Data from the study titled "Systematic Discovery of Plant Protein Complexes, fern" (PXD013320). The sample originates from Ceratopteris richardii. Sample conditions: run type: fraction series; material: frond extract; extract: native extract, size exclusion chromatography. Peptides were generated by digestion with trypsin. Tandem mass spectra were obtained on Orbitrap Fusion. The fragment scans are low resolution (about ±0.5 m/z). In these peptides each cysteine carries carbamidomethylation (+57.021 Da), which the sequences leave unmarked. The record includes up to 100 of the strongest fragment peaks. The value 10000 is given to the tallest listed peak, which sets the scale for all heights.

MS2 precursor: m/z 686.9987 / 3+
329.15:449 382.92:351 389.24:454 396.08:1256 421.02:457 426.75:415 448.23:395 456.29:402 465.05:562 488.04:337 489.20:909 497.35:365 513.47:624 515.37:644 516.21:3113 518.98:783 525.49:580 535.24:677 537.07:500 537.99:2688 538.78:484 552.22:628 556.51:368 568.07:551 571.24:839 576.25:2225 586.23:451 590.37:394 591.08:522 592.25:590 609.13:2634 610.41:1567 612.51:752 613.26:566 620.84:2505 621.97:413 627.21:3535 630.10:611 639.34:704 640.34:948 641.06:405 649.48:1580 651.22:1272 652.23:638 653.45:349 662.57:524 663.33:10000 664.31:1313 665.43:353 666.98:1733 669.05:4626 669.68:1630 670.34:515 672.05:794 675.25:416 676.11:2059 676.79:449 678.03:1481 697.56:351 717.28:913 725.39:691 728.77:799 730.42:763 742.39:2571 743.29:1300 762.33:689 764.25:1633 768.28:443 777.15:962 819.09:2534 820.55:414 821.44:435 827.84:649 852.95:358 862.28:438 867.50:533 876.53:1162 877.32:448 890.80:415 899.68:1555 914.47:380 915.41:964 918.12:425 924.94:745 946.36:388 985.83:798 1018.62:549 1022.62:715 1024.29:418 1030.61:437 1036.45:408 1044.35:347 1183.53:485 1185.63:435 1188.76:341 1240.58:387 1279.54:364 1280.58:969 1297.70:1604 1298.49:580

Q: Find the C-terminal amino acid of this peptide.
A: Lysine, K.

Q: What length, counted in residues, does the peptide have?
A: Residue count: 18.

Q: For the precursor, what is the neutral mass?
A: By the relation M = (m/z − 1.00728) × 3, M is 2057.974 Da.

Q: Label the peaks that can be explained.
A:
- y4, 489.20
- y5 +S, 576.25
- y6 +S, 663.33
- y7 +V, 762.33
- y9 +GG, 876.53
- b4, 456.29
- b6 +FN, 717.28
- b8 +TW(+31.99), 1036.45
- b9 +F, 1183.53
- b10 +G, 1240.58
- b10^2, 620.84
- b11 +G, 1297.70
- b11^2, 649.48
- b13^2 +VS, 742.39
- b16^2 +SVQ, 899.68
- b11-H2O^2, 640.34
- b14-H2O^2, 777.15
- y6 13C, 664.31

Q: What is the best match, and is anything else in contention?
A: VIDQFNTW(+31.99)FGGVSSVQDK
Match confidence: fairly high, 85%
Close rivals: none of these (very low, 15%)

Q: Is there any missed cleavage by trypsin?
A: No.

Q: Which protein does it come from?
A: Uncharacterized protein (KP509_01G069000, A0A8T2VLQ6), residues 29 to 46; it is shared, with other genes numbering 1.